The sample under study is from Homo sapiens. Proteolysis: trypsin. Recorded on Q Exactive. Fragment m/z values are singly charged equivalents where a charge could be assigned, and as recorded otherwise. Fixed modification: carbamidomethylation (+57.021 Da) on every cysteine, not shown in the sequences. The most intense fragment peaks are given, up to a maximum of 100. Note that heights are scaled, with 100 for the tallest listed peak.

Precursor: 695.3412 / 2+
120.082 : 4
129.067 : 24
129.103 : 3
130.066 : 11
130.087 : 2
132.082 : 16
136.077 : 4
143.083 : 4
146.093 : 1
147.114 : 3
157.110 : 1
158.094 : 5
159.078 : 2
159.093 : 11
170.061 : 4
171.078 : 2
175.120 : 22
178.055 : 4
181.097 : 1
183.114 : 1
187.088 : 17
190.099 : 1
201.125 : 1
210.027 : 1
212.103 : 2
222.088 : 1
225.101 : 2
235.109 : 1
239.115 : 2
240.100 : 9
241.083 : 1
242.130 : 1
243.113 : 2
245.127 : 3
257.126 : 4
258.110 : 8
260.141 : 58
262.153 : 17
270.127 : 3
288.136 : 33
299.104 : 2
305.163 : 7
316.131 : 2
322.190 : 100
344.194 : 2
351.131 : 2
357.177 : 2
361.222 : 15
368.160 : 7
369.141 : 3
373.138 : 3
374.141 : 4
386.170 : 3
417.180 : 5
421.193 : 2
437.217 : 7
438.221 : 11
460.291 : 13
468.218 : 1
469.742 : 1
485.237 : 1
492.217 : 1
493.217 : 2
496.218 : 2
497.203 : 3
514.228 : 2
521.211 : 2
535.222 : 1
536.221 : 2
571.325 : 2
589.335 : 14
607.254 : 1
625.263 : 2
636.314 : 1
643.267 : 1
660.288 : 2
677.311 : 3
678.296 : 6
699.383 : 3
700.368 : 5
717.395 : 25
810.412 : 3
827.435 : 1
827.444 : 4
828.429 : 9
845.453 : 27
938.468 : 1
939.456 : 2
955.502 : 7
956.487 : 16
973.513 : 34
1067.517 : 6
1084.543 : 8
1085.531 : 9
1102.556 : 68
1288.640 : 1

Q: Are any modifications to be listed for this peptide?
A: No, there is none to report.

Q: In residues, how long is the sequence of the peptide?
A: A total of 11 residues.

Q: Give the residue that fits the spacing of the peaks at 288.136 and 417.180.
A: Observed difference: 129.044. Matching residue: glutamate (E). Residue mass: 129.043.

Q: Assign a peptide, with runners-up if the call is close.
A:
1. TWEQQQEVVSR | 0.99

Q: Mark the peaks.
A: 1102.556 -> y9, 260.141 -> a2, 973.513 -> y8, 288.136 -> b2, 845.453 -> y7, 717.395 -> y6, 175.120 -> y1, 262.153 -> y2, 956.487 -> y8-NH3, 361.222 -> y3, 589.335 -> y5, 460.291 -> y4, 159.093 -> imm W, 240.100 -> int(EQ-H2O), 1085.531 -> y9-NH3, 828.429 -> y7-NH3, 1084.543 -> y9-H2O, 258.110 -> int(EQ), 955.502 -> y8-H2O, 368.160 -> int(EQQ-H2O), 158.094 -> y1-NH3, 417.180 -> b3, 700.368 -> y6-NH3, 257.126 -> int(QQ), 245.127 -> y2-NH3, 386.170 -> int(EQQ), 270.127 -> b2-H2O, 699.383 -> y6-H2O, 571.325 -> y5-H2O, 316.131 -> int(WE), 344.194 -> y3-NH3, 357.177 -> int(QEV), 514.228 -> int(EQQQ), 827.435 -> y7-H2O, 485.237 -> int(QQEV), 157.110 -> y1-H2O, 1288.640 -> y10, 636.314 -> y10-NH3++

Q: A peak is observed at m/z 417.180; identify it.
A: m/z 417.180 = b3; the first 3 residues (TWE), charge 1+.

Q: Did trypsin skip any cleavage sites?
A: None were missed.

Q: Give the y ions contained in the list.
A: y1, y2, y3, y4, y5, y6, y7, y8, y9 and y10.